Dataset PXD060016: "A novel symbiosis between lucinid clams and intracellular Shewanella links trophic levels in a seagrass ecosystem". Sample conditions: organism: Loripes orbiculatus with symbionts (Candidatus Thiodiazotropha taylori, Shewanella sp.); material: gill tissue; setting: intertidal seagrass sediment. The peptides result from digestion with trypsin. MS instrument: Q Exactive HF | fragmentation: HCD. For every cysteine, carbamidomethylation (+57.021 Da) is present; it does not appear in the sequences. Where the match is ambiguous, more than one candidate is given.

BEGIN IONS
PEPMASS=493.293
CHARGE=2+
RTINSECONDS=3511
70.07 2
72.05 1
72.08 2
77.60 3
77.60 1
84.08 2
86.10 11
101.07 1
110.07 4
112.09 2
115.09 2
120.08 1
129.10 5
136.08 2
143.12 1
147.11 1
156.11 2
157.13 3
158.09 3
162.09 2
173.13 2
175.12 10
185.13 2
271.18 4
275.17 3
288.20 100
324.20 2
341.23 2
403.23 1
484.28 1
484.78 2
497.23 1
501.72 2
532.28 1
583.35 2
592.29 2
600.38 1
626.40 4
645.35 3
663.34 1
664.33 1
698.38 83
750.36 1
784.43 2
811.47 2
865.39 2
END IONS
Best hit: ALRLEDIR (very high)
Monoisotopic mass: 984.5716 Da
Matched intensity: 82%
Backbone bonds with an ion: 6 of 7
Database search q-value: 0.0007
Neutral mass: 984.571 Da
Order not shown by the fragments: A1-L2
Peaks accounted for:
y2: 288.20
b6: 698.38
Imm-L/I: 86.10
y1: 175.12
y2-NH3: 271.18
a2: 157.13
y1-NH3: 158.09
y5: 645.35
b5: 583.35
y6-NH3: 784.43
b3: 341.23
precursor-NH3²⁺: 484.78
b3-NH3: 324.20
b7: 811.47
b2: 185.13
Imm-R-NH3: 112.09
precursor-H2O²⁺: 484.28
y3: 403.23
y4: 532.28